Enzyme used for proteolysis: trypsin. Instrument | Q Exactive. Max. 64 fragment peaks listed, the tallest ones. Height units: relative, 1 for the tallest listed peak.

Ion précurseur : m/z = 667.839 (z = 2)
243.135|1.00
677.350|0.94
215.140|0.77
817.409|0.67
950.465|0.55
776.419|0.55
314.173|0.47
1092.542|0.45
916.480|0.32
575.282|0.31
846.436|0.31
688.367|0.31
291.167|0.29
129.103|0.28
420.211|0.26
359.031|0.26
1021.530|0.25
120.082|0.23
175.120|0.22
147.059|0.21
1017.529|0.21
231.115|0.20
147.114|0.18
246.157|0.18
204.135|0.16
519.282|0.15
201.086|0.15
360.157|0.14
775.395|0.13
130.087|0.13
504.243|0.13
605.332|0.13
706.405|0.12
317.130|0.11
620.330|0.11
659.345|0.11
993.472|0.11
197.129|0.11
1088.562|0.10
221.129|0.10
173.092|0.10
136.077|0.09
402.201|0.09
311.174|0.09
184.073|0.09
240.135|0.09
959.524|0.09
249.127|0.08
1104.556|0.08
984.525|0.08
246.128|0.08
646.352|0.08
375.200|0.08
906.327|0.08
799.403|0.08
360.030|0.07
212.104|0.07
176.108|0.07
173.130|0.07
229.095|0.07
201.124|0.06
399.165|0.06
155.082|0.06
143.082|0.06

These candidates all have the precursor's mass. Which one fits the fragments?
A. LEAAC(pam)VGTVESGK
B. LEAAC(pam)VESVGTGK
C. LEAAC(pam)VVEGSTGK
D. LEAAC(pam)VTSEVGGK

(A)

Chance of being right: 0.90
Peaks accounted for:
b2 243.135
y7 677.350
a2 215.140
y9 950.465
y8 776.419
b3 314.173
y11 1092.542
y3 291.167
y1-18 129.103
y4 420.211
y1 147.114
y2 204.135
y5 519.282
internal-EA 201.086
y1-17 130.087
internal-AAC(pam) 317.130
y6 620.330
y7-18 659.345
internal-EA-28 173.092
y4-18 402.201
internal-TV-28 173.130
internal-TV 201.124
internal-AA 143.082